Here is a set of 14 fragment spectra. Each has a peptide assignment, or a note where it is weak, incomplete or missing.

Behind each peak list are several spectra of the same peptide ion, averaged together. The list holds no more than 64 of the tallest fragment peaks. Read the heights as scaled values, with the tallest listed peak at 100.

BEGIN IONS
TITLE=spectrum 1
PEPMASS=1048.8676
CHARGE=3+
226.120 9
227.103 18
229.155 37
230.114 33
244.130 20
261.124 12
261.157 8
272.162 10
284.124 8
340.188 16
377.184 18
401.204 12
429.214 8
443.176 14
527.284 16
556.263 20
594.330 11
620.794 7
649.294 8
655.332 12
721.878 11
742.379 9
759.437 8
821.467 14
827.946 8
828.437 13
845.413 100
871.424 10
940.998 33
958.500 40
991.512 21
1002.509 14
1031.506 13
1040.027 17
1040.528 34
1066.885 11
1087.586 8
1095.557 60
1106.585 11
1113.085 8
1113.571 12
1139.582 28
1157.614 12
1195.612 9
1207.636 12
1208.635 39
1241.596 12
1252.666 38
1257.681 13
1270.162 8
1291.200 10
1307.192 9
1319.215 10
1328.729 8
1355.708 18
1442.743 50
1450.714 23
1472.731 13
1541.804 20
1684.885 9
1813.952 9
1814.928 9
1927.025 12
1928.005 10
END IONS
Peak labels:
759.44: y7
1257.68: y11
1684.89: y15
1813.95: y16 +E
1927.03: y17 +I
1106.59: y19²⁺ +WV
1207.64: y21²⁺ +TT
1307.19: y23²⁺ +AQ
1472.73: y26²⁺ +AEM
272.16: b3 +TVA
401.20: b4 +E
1814.93: y16 M+1
1928.01: y17 M+1
Proposed sequence: TVAEMAQTTWVIENAELEQQIQGGKELK, 90%
Theoretical neutral mass: 3143.5809 Da | Bond coverage: 11 of 27

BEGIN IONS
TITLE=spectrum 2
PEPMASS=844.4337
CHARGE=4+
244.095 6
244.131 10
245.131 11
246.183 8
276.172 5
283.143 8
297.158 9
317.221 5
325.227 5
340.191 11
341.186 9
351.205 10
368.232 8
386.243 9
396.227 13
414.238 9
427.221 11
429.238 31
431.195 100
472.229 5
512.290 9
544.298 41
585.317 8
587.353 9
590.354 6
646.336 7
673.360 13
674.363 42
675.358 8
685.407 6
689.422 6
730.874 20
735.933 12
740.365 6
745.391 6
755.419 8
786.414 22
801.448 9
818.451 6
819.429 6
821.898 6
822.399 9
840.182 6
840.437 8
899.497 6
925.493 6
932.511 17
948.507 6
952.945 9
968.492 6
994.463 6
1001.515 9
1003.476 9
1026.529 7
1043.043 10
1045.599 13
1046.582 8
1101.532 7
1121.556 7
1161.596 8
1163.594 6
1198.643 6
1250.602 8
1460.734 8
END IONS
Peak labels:
246.18: y2 +VK
317.22: y3 +A
590.35: y6 +TAT
689.42: y7 +V
818.45: y8 +E
932.51: y9 +N
1045.60: y10 +I
685.41: y13²⁺ +PVK
735.93: y14²⁺ +T
948.51: y17²⁺ +YFD
587.35: b5
1026.53: b8 +EFY
1163.59: b9 +H
646.34: b10²⁺ +Q
740.37: b12²⁺ +GM
821.90: b13²⁺ +Y
952.95: b15²⁺ +FD
1003.48: b16²⁺ +T
1101.53: b18²⁺ +PV
801.45: y8-NH3
994.46: b16-H2O²⁺
840.18: p-NH3⁴⁺
244.13: ATA internal
325.23: PVK internal
822.40: b13²⁺ M+1
840.44: p-NH3⁴⁺ M+1
Proposed sequence: TPFKLEFYHQGMYFDTPVKINEVTATAVK, 99%
Theoretical neutral mass: 3373.7057 Da | Bond coverage: 16 of 28

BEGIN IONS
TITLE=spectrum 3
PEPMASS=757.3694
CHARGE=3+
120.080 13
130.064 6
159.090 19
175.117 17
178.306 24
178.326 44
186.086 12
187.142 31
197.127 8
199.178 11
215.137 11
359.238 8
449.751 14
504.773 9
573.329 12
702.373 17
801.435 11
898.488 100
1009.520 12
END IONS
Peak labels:
175.12: y1 +R
359.24: y3 +IA
573.33: y5 +DV
702.37: y6 +E
801.44: y7 +V
898.49: y8 +P
449.75: y8²⁺
215.14: b2 +TL
1009.52: y9-NH3
504.77: y9-H2O²⁺
197.13: b2-H2O
187.14: a2
186.09: GQ internal
159.09: immonium W
Proposed sequence: TLDDEDALWGQQPVEDVIAR, 90%
Theoretical neutral mass: 2269.0863 Da | Bond coverage: 7 of 19

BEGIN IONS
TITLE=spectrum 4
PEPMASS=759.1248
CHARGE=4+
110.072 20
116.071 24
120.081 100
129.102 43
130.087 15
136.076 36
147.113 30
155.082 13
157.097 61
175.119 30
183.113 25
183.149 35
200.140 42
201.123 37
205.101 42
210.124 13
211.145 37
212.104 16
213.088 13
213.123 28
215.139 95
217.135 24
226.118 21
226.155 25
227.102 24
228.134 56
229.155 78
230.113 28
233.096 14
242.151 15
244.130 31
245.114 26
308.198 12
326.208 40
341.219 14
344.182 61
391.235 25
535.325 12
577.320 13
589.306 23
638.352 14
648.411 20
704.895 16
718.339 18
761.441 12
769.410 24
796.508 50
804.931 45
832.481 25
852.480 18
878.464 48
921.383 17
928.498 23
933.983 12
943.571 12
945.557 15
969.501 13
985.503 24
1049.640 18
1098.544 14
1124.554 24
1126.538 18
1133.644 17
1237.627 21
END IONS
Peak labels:
175.12: y1 +R
704.90: y11²⁺
769.41: y12²⁺ +E
804.93: y13²⁺ +A
878.46: y14²⁺ +F
985.50: y16²⁺ +DV
1124.55: y18²⁺ +YD
233.10: b2 +TM
205.10: a2
718.34: PKYDDV internal
120.08: immonium F
136.08: immonium Y
Proposed sequence: TMQEAPKYDDVFAEVNRYFIEQIAR, 90%
Theoretical neutral mass: 3032.4702 Da | Bond coverage: 8 of 24

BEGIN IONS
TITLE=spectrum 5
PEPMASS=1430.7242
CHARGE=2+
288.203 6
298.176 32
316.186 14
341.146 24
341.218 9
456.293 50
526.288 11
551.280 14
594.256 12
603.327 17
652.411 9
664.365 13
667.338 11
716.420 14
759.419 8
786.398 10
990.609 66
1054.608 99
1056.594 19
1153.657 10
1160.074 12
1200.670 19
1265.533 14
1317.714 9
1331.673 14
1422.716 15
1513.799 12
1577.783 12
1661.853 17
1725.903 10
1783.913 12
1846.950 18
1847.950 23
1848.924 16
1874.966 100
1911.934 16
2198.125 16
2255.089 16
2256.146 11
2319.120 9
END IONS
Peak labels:
288.20: y2 +LR
456.29: y4 +PA
603.33: y5 +M(ox)
1054.61: y9
316.19: b3 +TTL
652.41: y6-CH4SO
990.61: y9-CH4SO
1513.80: y14-CH4SO
1846.95: y17-CH4SO
298.18: b3-H2O
526.29: b5-NH3
786.40: b7-NH3
341.22: LLN internal
594.26: PYFGE internal
1847.95: y17-CH4SO M+1
1848.92: y17-CH4SO M+2
Proposed sequence: TTLLNPYFGEFGGM(ox)YVPQILM(ox)PALR, 90%
Theoretical neutral mass: 2859.4339 Da | Bond coverage: 5 of 24

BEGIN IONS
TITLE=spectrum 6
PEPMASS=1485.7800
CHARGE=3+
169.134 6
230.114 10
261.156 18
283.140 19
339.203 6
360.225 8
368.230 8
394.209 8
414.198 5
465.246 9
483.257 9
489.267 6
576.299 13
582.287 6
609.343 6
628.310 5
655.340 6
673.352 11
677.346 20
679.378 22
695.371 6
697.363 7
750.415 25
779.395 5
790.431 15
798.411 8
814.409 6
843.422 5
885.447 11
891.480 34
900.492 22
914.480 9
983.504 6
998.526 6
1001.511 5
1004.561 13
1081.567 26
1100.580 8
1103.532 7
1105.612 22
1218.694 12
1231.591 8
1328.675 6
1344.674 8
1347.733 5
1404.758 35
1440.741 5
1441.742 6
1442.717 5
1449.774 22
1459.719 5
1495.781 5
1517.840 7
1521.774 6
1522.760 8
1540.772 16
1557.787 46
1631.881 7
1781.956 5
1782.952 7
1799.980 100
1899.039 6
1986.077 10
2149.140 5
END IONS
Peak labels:
261.16: y2 +NK
360.23: y3 +V
489.27: y4 +E
576.30: y5 +S
677.35: y6 +T
790.43: y7 +L
891.48: y8 +T
1004.56: y9 +L
1105.61: y10 +T
1218.69: y11 +L
1347.73: y12 +E
1404.76: y13 +G
1517.84: y14 +I
1631.88: y15 +N
1799.98: y17 +PA
900.49: y17²⁺
1899.04: y18 +V
1986.08: y19 +S
2149.14: y20 +Y
1449.77: y29²⁺
230.11: b2 +TQ
673.35: b6
1103.53: b11
1231.59: b12 +Q
1344.67: b13 +L
1557.79: b15 +NV
750.42: y14-H2O²⁺
1781.96: y17-H2O
1782.95: y17-NH3
414.20: b4-H2O
655.34: b6-H2O
843.42: b8-H2O
1540.77: b15-NH3
283.14: PAN internal
339.20: PVAA internal
582.29: PANIGE internal
Proposed sequence: TQTTQLSTGGQQLNVPGISGPVAAYSVPANIGELTLTLTSEVNK, 99%
Theoretical neutral mass: 4454.3181 Da | Bond coverage: 24 of 43

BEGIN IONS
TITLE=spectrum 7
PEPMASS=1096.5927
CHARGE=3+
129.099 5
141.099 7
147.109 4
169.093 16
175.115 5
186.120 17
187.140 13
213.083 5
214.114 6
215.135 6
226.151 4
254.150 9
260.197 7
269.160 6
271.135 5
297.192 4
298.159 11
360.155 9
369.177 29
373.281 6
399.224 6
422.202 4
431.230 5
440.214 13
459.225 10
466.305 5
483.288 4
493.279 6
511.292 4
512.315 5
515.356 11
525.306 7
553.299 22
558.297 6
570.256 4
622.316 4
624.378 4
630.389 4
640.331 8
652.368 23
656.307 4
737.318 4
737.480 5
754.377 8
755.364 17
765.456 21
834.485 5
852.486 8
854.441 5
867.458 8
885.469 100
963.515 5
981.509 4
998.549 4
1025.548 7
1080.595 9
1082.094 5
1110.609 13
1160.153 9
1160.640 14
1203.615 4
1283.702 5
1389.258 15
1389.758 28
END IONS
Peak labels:
147.11: y1 +K
260.20: y2 +I
373.28: y3 +I
187.14: y3²⁺
515.36: y5 +AA
630.39: y6 +D
1082.09: y22²⁺
1110.61: y23²⁺ +G
1160.15: y24²⁺ +V
1389.26: y28²⁺
215.14: b2 +TL
511.29: b5 +PAQ
129.10: y1-H2O
493.28: b5-H2O
483.29: a5
1160.64: y24²⁺ M+1
1389.76: y28²⁺ M+1
Proposed sequence: TLPAQPDFVVGPAGTQGVTHTTIQAAVDAAIIK, 90%
Theoretical neutral mass: 3286.7561 Da | Bond coverage: 10 of 32

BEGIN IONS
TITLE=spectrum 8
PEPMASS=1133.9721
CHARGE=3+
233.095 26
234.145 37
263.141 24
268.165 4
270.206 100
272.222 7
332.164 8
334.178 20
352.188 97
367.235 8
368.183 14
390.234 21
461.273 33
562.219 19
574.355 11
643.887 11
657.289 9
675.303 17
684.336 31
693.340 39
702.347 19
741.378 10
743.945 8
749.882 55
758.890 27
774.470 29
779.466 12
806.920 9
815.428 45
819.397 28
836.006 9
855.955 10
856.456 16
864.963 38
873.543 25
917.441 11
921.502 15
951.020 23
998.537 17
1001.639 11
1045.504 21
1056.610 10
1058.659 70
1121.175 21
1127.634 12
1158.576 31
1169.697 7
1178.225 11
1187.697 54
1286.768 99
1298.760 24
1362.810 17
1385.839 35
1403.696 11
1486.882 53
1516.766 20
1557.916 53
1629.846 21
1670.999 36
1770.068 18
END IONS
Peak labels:
234.15: y2 +SK
390.23: y4 +GV
461.27: y5 +A
574.36: y6 +I
774.47: y8 +SL
873.54: y9 +V
1001.64: y10 +K
1058.66: y11 +G
1187.70: y12 +E
1286.77: y13 +V
643.89: y13²⁺
1385.84: y14 +V
1486.88: y15 +T
743.95: y15²⁺
1557.92: y16 +A
779.47: y16²⁺
1671.00: y17 +L
836.01: y17²⁺
1770.07: y18 +V
1121.18: y23²⁺
1056.61: y31³⁺
233.10: b2 +TM
332.16: b3 +V
562.22: b5 +DD
675.30: b6 +L
1169.70: y12-H2O
657.29: b6-H2O
806.92: b15-H2O²⁺
856.46: b16-H2O²⁺
Proposed sequence: TMVDDLKN(deam)QLGSTIIVLATVVEGKVSLIAGVSK, 98%
Theoretical neutral mass: 3398.8946 Da | Bond coverage: 20 of 32

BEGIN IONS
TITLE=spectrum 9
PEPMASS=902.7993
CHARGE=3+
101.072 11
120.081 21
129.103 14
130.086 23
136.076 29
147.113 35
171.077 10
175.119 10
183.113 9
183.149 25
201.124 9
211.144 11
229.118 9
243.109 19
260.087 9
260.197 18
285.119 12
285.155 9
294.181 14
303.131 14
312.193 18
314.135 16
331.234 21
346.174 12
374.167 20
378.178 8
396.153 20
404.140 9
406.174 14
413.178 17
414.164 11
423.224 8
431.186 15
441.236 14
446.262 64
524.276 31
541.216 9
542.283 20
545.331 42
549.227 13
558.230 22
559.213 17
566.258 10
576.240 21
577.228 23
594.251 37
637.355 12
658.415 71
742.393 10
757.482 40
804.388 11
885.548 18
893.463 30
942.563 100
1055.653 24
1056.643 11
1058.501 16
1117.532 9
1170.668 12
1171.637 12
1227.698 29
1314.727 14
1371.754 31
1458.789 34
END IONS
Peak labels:
147.11: y1 +K
260.20: y2 +I
331.23: y3 +A
446.26: y4 +D
545.33: y5 +V
658.42: y6 +L
757.48: y7 +V
885.55: y8 +Q
942.56: y9 +G
1055.65: y10 +L
1170.67: y11 +D
1227.70: y12 +G
1314.73: y13 +S
1371.75: y14 +G
1458.79: y15 +S
303.13: b3 +STN
374.17: b4 +A
431.19: b5 +G
594.25: b6 +Y
804.39: b8 +PI
129.10: y1-H2O
130.09: y1-NH3
171.08: b2-H2O
285.12: b3-H2O
413.18: b5-H2O
414.16: b5-NH3
576.24: b6-H2O
577.23: b6-NH3
346.17: a4
566.26: a6
183.11: LS-H2O internal
183.15: PI-CO internal
201.12: LS internal
211.14: PI internal
229.12: DL internal
243.11: NAG internal
260.09: SGD internal
285.16: GQV internal
294.18: PIT-H2O internal
312.19: PIT internal
406.17: NAGY internal
441.24: PITE internal
542.28: PITET internal
101.07: immonium Q
136.08: immonium Y
1056.64: y10 M+1
Proposed sequence: STNAGYPITETLSGSGDLGQVLVDAIK, 99%
Theoretical neutral mass: 2705.3760 Da | Bond coverage: 20 of 26

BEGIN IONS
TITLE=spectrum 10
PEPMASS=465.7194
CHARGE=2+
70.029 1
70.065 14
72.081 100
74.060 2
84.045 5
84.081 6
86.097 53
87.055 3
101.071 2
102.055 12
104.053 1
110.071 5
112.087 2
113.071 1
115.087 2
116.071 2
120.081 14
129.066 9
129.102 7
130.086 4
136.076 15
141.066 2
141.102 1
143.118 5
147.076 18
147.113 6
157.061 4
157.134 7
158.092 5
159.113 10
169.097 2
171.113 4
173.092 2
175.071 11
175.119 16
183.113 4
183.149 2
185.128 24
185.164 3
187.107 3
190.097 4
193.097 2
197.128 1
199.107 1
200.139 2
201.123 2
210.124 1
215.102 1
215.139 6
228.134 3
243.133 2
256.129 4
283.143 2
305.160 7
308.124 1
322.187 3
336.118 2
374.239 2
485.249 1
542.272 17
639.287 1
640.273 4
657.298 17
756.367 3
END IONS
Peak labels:
175.12: y1 +R
322.19: y2 +F
485.25: y3 +Y
542.27: y4 +G
657.30: y5 +N(deam)
756.37: y6 +V
175.07: b2 +SS
158.09: y1-NH3
305.16: y2-NH3
640.27: y5-NH3
157.06: b2-H2O
256.13: b3-H2O
147.08: a2
159.11: SV-CO internal
169.10: SV-H2O internal
187.11: SV internal
215.10: VN(deam) internal
336.12: N(deam)GY internal
72.08: immonium V
112.09: immonium R-NH3
120.08: immonium F
136.08: immonium Y
Proposed sequence: SSVN(deam)GYFR, 99%
Theoretical neutral mass: 929.4243 Da | Bond coverage: 6 of 7

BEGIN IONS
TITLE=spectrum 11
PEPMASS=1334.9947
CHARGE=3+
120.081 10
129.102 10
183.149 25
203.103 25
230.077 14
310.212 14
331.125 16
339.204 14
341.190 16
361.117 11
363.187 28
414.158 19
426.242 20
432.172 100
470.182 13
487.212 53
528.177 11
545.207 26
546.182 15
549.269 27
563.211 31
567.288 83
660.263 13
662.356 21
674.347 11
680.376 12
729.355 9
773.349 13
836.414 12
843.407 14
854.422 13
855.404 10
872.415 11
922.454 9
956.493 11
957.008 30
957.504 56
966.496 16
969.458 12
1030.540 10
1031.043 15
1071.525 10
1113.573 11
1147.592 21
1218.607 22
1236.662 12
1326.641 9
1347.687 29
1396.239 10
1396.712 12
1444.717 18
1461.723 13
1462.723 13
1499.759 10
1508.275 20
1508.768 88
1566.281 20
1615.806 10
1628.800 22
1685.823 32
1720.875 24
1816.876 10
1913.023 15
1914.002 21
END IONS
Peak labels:
341.19: y3 +GHK
567.29: y5 +PE
680.38: y6 +L
966.50: y9 +TNA
1113.57: y10 +F
1347.69: y12 +PH
674.35: y12²⁺
1461.72: y13 +N
1913.02: y17
957.01: y17²⁺
1030.54: y18²⁺ +F
1236.66: y22²⁺
1396.24: y25²⁺ +GFD
1508.77: y27²⁺ +PQ
1566.28: y28²⁺ +D
1615.81: y29²⁺ +V
1720.88: y31²⁺ +PI
203.10: b2 +TT
432.17: b4 +ND
563.21: b5 +M
660.26: b6 +P
773.35: b7 +I
872.42: b8 +V
129.10: y1-H2O
549.27: y5-H2O
662.36: y6-H2O
1444.72: y13-NH3
1685.82: y15-NH3
843.41: y15-NH3²⁺
1499.76: y27-H2O²⁺
414.16: b4-H2O
545.21: b5-H2O
546.18: b5-NH3
854.42: b8-H2O
855.40: b8-NH3
230.08: ND internal
310.21: PIV internal
331.13: TND internal
339.20: PLQ internal
361.12: NDM internal
120.08: immonium F
957.50: y17²⁺ M+1
1031.04: y18²⁺ M+1
1462.72: y13 M+1
1914.00: y17 M+1
Proposed sequence: TTNDMPIVDPQGFDALN(deam)LFPLQINPHFTNALPEGHK, 70%; or TTNDMPIVDPQGFDALNLFPLQIN(deam)PHFTNALPEGHK, 25%
These differ only in where the modification sits.

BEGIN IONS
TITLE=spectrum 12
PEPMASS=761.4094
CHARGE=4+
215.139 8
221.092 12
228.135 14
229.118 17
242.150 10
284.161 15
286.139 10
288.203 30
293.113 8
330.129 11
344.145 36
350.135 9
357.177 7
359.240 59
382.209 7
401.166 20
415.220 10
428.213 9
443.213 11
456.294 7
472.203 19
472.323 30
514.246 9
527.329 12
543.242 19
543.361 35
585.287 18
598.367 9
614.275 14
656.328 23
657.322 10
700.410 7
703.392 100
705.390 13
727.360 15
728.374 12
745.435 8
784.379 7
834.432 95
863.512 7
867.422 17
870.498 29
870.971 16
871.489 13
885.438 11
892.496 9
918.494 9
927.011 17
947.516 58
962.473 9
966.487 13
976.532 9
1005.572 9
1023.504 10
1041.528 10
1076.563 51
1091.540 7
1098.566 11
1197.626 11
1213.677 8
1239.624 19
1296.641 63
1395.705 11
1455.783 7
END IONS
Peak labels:
456.29: y4
527.33: y5 +A
598.37: y6 +A
745.44: y7 +F
892.50: y8 +F
1005.57: y9 +L
1213.68: y11 +HA
1455.78: y13 +NQ
728.37: y13²⁺
927.01: y17²⁺
976.53: y18²⁺ +V
962.47: b9
1091.54: b10 +E
918.49: y17-NH3²⁺
284.16: b3-H2O
Proposed sequence: STLYAALQNEVLNAVNQHALFFAAALPR, 90%
Theoretical neutral mass: 3041.6087 Da | Bond coverage: 11 of 27

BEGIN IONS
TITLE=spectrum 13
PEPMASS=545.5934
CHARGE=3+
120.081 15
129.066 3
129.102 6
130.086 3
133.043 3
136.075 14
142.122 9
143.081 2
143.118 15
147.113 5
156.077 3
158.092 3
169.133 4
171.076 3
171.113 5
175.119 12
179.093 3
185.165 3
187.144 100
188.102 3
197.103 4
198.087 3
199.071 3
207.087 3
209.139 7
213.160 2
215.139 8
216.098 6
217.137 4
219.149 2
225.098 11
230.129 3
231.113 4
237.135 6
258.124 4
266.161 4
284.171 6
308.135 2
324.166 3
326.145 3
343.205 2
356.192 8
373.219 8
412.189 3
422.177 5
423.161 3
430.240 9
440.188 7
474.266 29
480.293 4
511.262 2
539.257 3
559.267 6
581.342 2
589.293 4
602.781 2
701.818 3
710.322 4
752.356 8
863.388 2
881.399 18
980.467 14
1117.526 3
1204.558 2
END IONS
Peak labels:
175.12: y1 +R
373.22: y3 +PT
474.27: y4 +T
589.29: y5 +D
752.36: y6 +Y
881.40: y7 +E
980.47: y8 +V
1117.53: y9 +H
559.27: y9²⁺
1204.56: y10 +S
602.78: y10²⁺
215.14: b2 +TI
158.09: y1-NH3
356.19: y3-NH3
863.39: y7-H2O
701.82: y12-H2O²⁺
187.14: a2
197.10: SH-CO internal
207.09: SH-H2O internal
209.14: HV-CO internal
225.10: SH internal
237.14: HV internal
308.14: TSH-H2O internal
324.17: SHV internal
326.15: TSH internal
136.08: immonium Y
Proposed sequence: TIN(deam)TSHVEYDTPTR, 99%
Theoretical neutral mass: 1633.7584 Da | Bond coverage: 10 of 13

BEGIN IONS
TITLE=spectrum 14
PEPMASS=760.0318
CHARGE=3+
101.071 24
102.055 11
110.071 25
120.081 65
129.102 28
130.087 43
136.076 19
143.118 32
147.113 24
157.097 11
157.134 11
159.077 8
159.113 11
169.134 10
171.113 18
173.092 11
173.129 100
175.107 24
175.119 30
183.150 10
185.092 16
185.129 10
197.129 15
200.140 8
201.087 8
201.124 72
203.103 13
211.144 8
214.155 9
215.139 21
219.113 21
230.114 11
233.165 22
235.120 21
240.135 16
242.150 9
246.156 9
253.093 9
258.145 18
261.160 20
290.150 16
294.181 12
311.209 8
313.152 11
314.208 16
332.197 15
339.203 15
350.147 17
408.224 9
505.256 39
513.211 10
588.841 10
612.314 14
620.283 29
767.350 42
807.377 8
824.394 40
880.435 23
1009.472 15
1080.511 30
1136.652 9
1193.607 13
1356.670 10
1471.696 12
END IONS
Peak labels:
175.12: y1 +R
246.16: y2 +A
505.26: y4 +C(cam)V
620.28: y5 +D
767.35: y6 +F
880.44: y7 +L
1009.47: y8 +E
1080.51: y9 +A
1193.61: y10 +I
1356.67: y11 +Y
1471.70: y12 +D
203.10: b2 +TT
185.09: b2-H2O
313.15: b3-H2O
175.11: a2
350.15: PHD internal
513.21: PHDY internal
101.07: immonium Q
102.06: immonium E
110.07: immonium H
120.08: immonium F
136.08: immonium Y
Proposed sequence: TTQIEPHDYIAELFDC(cam)VAR, 99%
Theoretical neutral mass: 2277.0736 Da | Bond coverage: 12 of 18

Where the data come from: Sampled organism(s): Escherichia coli. Fragmented using HCD.